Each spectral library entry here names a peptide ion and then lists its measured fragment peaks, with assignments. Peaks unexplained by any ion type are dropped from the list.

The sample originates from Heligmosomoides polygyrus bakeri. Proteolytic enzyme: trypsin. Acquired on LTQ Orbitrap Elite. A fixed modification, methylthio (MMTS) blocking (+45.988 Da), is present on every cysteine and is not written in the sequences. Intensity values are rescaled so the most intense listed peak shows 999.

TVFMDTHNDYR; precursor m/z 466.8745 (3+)
1051.424(54) <y8>
920.385(254) <y7>
805.359(99) <y6>
704.311(115) <y5>
599.751(381) <y9++>
590.745(48) <y9-H2O++>
567.252(120) <y4>
526.217(233) <y8++>
517.210(33) <y8-H2O++>
460.697(145) <y7++>
453.209(25) <y3>
451.689(27) <y7-H2O++>
403.183(129) <y6++>
394.146(50) <internal FMD>
352.659(91) <y5++>
338.182(430) <y2>
279.116(40) <internal FM>
251.121(207) <internal FM-CO>
201.121(187) <b2>
175.118(46) <y1>
173.128(999) <a2>
120.080(167) <imm. F>
110.074(30) <imm. H>
Reliability: 99%